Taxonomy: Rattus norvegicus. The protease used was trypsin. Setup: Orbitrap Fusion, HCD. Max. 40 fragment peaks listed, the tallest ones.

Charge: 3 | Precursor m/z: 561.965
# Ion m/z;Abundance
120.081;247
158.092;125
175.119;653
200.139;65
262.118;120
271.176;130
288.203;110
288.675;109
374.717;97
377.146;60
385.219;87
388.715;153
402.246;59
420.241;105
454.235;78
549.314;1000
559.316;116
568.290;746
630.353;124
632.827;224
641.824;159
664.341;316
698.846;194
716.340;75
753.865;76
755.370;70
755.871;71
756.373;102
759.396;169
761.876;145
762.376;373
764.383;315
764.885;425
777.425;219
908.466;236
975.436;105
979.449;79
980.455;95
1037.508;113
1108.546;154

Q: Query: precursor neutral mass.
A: 1682.873 Da = 3 × (m/z − 1.00728).

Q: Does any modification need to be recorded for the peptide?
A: Yes, a TMTpro tag on the N-terminus.

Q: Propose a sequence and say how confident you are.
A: (tmtpro)-DRAEMIDFNIR
Reliability: confident, 99%

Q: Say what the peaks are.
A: 175.12 y1; 288.20 y2; 402.25 y3; 549.31 y4; 664.34 y5; 777.43 y6; 908.47 y7; 1037.51 y8; 1108.55 y9; 632.83 y10^2; 420.24 b1; 288.68 b2^2; 388.72 b4^2; 454.24 b5^2; 568.29 b7^2; 641.82 b8^2; 698.85 b9^2; 158.09 y1-NH3; 271.18 y2-NH3; 385.22 y3-NH3; 559.32 b2-NH3; 630.35 b3-NH3; 759.40 b4-NH3; 262.12 internal-FN; 377.15 internal-DFN; 120.08 F immonium